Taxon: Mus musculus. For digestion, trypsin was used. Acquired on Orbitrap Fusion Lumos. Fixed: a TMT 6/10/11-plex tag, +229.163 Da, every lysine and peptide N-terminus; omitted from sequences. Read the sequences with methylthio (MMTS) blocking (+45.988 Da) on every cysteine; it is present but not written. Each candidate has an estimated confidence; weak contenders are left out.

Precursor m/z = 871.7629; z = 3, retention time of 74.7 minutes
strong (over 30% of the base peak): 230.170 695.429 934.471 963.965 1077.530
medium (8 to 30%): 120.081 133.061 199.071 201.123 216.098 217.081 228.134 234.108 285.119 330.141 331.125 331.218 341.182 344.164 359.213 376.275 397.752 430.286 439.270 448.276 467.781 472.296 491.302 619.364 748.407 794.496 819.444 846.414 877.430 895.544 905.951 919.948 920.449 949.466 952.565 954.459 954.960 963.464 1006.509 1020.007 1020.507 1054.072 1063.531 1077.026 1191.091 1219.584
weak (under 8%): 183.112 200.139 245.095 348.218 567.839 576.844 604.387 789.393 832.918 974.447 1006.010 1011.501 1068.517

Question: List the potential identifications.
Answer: ELFEADPERFNNFSLNLNTN
Match confidence: confident

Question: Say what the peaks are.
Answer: 133.061: y1 +N | 234.108: y2 +T | 359.213: b1 +E | 472.296: b2 +L | 619.364: b3 +F | 748.407: b4 +E | 819.444: b5 +A | 934.471: b6 +D | 789.393: b11(2+) | 846.414: b12(2+) +N | 919.948: b13(2+) +F | 963.464: b14(2+) +S | 1020.007: b15(2+) +L | 1077.026: b16(2+) +N | 216.098: y2-18 | 217.081: y2-17 | 330.141: y3-18 | 331.125: y3-17 | 954.459: b14-18(2+) | 954.960: b14-17(2+) | 1011.501: b15-17(2+) | 1068.517: b16-17(2+) | 331.218: a1 | 183.112: int(SL-18) | 200.139: int(LN-28) | 201.123: int(SL) | 228.134: int(LN) | 120.081: imm(F) | 230.170: whole tag | 920.449: b13(2+) isotope | 963.965: b14(2+) isotope | 1020.507: b15(2+) isotope | 1077.530: b16(2+) isotope